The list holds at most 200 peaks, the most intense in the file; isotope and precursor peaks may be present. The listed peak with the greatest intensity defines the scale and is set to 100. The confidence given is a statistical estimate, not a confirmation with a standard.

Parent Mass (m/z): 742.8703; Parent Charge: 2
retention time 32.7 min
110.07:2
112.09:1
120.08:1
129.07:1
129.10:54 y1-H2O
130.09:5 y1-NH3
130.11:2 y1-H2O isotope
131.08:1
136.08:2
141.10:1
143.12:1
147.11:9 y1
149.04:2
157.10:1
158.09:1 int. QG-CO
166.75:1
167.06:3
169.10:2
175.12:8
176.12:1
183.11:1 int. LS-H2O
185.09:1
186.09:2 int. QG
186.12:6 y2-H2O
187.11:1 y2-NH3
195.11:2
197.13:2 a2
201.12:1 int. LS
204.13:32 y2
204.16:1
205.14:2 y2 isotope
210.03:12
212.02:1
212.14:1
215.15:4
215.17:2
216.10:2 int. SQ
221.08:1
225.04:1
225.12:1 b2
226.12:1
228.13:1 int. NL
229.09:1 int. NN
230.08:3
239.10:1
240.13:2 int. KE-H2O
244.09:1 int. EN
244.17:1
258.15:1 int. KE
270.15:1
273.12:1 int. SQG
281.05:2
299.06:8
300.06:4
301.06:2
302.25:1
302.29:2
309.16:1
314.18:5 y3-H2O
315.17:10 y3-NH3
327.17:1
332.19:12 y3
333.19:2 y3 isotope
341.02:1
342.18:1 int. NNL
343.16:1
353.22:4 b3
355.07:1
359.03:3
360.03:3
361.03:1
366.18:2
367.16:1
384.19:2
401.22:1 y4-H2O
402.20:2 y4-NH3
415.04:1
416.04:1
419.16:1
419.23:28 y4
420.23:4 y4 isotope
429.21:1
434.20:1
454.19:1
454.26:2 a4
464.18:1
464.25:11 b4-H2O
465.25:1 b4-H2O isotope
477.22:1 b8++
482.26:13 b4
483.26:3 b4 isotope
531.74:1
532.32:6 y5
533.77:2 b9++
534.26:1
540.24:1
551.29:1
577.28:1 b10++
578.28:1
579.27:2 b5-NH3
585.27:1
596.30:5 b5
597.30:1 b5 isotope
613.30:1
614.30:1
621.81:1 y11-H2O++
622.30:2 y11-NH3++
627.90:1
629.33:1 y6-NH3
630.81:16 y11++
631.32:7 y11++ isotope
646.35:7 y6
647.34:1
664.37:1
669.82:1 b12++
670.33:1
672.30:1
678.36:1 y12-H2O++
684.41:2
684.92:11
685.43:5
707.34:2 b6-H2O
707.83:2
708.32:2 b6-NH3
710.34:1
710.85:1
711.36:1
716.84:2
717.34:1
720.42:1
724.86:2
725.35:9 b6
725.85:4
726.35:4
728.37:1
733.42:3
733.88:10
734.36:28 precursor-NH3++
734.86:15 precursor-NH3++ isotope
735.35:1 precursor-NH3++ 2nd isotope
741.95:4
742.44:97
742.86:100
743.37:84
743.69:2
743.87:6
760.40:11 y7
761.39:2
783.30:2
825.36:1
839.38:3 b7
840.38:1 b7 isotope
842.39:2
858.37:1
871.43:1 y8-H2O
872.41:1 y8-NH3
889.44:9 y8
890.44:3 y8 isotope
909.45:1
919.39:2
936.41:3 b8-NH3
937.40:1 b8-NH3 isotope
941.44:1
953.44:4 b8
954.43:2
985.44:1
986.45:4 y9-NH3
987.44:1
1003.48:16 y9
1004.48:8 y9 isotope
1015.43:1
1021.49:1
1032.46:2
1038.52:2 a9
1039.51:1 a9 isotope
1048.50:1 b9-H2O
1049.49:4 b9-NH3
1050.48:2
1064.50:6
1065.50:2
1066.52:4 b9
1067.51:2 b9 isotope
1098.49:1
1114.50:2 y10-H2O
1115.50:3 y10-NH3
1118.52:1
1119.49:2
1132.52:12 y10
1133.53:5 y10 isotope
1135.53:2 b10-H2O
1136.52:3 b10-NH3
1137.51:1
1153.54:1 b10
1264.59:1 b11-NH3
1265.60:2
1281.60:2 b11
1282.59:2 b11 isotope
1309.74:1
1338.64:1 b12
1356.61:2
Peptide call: [Gln->pyro-Glu]-QLKENENNLSQGK
Match probability: 99%
Mods: cyclisation to pyroglutamate on the N-terminus
Monoisotopic mass: 1483.7267 Da
Cleavages seen: 11 of 12
Organism: Ectocarpus siliculosus
Stretches of unproven order: Q1-L2

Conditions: The analysed material came from Ectocarpus siliculosus. Sample conditions: strain: Ec32; material: histones from isolated nuclei; extract: acid-extracted histones, SDS-PAGE gel band, protease digest. Protease: trypsin. Acquired on Q Exactive HF-X with HCD.